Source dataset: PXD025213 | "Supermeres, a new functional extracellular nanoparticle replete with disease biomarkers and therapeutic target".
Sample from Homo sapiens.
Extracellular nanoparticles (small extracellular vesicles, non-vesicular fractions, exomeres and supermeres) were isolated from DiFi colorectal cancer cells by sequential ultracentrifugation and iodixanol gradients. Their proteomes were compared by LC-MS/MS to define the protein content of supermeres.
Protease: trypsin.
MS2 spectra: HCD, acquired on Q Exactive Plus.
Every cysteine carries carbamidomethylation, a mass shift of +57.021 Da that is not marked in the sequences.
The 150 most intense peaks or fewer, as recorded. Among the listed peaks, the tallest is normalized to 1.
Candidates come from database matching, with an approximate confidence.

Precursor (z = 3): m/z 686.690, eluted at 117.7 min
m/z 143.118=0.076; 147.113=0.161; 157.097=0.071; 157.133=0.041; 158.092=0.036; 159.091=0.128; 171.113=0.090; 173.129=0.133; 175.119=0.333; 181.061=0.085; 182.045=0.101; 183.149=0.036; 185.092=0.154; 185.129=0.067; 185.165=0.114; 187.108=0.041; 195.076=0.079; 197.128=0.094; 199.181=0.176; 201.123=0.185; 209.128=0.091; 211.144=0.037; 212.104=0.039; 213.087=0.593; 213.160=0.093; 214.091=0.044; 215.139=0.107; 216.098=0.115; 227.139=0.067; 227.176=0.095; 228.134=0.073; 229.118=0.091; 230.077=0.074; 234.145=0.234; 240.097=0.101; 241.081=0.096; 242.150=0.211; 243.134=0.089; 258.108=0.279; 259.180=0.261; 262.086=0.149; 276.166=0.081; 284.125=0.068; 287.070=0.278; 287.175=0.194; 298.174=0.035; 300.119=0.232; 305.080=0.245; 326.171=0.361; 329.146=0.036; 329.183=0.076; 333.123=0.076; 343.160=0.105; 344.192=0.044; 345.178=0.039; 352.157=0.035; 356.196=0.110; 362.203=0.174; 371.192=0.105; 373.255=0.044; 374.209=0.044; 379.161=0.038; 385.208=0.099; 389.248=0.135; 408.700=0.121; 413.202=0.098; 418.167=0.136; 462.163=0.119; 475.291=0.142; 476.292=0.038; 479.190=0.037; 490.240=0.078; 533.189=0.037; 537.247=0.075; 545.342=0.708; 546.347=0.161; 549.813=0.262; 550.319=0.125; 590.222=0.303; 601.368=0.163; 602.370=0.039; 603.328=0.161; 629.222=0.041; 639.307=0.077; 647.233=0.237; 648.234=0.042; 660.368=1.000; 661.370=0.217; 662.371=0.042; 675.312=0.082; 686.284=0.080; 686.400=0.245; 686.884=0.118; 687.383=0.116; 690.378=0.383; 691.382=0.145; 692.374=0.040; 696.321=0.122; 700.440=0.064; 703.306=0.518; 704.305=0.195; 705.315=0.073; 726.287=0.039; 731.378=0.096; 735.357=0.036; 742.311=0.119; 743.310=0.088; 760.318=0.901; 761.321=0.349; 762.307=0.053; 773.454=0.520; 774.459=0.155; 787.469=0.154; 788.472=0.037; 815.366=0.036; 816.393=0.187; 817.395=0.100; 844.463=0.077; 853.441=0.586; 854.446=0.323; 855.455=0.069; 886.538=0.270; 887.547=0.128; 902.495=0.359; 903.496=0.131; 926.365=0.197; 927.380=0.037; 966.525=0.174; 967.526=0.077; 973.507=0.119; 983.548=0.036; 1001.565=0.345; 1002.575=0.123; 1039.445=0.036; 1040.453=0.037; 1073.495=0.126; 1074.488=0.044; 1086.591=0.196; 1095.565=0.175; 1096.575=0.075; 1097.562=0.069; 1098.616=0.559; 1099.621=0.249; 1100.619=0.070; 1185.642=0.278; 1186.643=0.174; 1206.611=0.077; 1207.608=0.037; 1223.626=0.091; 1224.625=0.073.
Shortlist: {"(ac)-DM(ox)IDNLLSPDLIDGVLTR": "85%", "other": "15%"}
Mods: acetylation on the N-terminus and oxidation on M2 | Formula: C88H148N22O32S | Calculated monoisotopic mass: 2057.0351 Da | Share of listed intensity explained: 43% | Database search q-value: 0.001 | Source protein: Glia-derived nexin (SERPINE2, P07093) | Protein positions: 163-180
Annotation: 175.119 is y1, 276.166 is y2, 389.248 is y3, 545.342 is y5, 660.368 is y6, 773.454 is y7, 886.538 is y8, 1001.565 is y9, 1098.616 is y10, 549.813 is y10^2, 1185.642 is y11, 305.080 is b2, 418.167 is b3, 533.189 is b4, 647.233 is b5, 760.318 is b6, 158.092 is y1-NH3, 983.548 is y9-H2O, 241.081 is b2-CH4SO, 287.070 is b2-H2O, 629.222 is b5-H2O, 696.321 is b6-CH4SO, 742.311 is b6-H2O, 1040.453 is b9-NH3, 298.174 is internal LSP, 300.119 is internal SPD, 326.171 is internal PDL, 343.160 is internal IDN, 385.208 is internal IDGV, 413.202 is internal LSPD, 546.347 is y5 M+1, 550.319 is y10^2 M+1, 648.234 is b5 M+1, 661.370 is y6 M+1, 662.371 is y6 M+2, 743.310 is b6-H2O M+1, 761.321 is b6 M+1, 774.459 is y7 M+1, 887.547 is y8 M+1, 1002.575 is y9 M+1, 1099.621 is y10 M+1, 1100.619 is y10 M+2, 1186.643 is y11 M+1